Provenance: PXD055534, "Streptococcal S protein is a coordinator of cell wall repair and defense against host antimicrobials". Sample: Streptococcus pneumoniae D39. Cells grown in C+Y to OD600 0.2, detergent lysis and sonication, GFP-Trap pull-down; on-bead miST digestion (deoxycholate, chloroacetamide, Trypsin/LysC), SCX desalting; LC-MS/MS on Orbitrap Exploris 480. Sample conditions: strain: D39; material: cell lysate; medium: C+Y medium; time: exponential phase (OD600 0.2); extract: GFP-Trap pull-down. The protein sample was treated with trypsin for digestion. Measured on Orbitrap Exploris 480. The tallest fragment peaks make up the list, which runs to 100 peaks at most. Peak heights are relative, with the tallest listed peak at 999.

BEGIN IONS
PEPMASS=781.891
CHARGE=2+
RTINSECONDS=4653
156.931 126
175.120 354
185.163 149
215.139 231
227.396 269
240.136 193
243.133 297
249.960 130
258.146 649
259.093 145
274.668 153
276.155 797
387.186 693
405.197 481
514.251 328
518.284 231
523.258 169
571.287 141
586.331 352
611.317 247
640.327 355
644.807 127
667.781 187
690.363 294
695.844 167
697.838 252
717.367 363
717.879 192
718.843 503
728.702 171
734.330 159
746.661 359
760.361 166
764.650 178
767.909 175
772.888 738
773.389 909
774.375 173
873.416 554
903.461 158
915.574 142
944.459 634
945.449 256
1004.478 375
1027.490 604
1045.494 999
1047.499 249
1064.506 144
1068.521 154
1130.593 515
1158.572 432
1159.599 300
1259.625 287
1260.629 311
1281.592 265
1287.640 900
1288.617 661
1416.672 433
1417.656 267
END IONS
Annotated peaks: 276.155 = y2; 405.197 = y3; 518.284 = y4; 690.363 = y6; 717.367 = y12^2; 873.416 = b7; 944.459 = b8; 1045.494 = b9; 523.258 = b9^2; 1158.572 = b10; 1287.640 = b11; 1416.672 = b12; 258.146 = y2-H2O; 387.186 = y3-H2O; 1027.490 = b9-H2O; 514.251 = b9-H2O^2; 571.287 = b10-NH3^2; 1130.593 = a10; 1259.625 = a11; 772.888 = parent-H2O^2; 773.389 = parent-NH3^2; 215.139 = int. TI; 243.133 = int. IE; 259.093 = int. EE; 1260.629 = a11+i
Sequences that fit:
#1 EVRDEMIATIEEK (secure, 99%)
PTMs: none
Chemical formula: C65H111N17O25S
Monoisotopic mass: 1561.7658 Da
Share of listed intensity explained: 60%
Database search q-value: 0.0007
Source protein: FeS assembly protein SufD (sufD, A0A0H2ZMP6)
Residues: 404-416
Measured neutral mass: 1561.767 Da